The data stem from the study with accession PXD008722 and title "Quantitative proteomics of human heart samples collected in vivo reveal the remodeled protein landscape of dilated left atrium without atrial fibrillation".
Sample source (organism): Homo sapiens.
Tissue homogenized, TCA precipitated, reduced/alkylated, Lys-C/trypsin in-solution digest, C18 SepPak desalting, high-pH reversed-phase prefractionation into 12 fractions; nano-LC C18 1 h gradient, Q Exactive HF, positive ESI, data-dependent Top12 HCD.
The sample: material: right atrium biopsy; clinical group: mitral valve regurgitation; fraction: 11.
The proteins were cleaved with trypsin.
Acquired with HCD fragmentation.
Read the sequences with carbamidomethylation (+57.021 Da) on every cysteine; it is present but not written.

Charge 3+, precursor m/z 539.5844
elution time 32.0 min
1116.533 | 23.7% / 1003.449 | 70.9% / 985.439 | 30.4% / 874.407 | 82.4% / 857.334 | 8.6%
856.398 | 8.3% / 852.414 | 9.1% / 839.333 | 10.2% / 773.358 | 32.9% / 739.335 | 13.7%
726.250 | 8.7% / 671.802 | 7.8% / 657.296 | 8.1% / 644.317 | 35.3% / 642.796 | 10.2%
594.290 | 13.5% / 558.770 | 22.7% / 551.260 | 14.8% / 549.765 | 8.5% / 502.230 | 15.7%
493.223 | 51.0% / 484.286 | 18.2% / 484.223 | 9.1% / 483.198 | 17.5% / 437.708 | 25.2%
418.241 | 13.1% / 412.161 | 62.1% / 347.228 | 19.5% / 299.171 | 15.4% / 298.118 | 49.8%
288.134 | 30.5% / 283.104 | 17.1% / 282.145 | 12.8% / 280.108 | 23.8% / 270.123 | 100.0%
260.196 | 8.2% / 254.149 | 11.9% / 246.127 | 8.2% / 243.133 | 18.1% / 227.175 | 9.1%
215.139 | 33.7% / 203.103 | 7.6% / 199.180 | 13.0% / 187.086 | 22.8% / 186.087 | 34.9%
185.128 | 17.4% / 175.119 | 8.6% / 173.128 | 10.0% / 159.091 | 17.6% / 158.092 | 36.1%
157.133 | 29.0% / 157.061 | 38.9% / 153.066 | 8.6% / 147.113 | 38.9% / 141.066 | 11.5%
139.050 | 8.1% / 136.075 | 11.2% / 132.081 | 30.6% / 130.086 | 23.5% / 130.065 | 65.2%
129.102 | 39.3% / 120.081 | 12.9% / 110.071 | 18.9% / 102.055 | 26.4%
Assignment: EWNALETECHSLK [99%]
Elemental formula: C69H105N19O24S | Calculated monoisotopic mass: 1615.7301 Da | Organism: Homo sapiens | Precursor neutral mass: 1615.731 Da | Residues whose order the peaks leave open: E1-N3
Labelled peaks: 147.11 is y1; 260.20 is y2; 347.23 is y3; 484.29 is y4; 644.32 is y5; 773.36 is y6; 874.41 is y7; 437.71 is y7++; 1003.45 is y8; 502.23 is y8++; 1116.53 is y9; 558.77 is y9++; 594.29 is y10++; 129.10 is y1-H2O; 130.09 is y1-NH3; 856.40 is y7-H2O; 985.44 is y8-H2O; 493.22 is y8-H2O++; 549.77 is y9-H2O++; 642.80 is y11-NH3++; 298.12 is b2-H2O; 412.16 is b3-H2O; 483.20 is b4-H2O; 102.06 is a1; 288.13 is a2; 157.13 is internal AL-CO; 158.09 is internal NA-CO; 185.13 is internal AL; 186.09 is internal NA; 215.14 is internal LE-CO; 243.13 is internal LE; 299.17 is internal NAL; 110.07 is imm. H; 159.09 is imm. W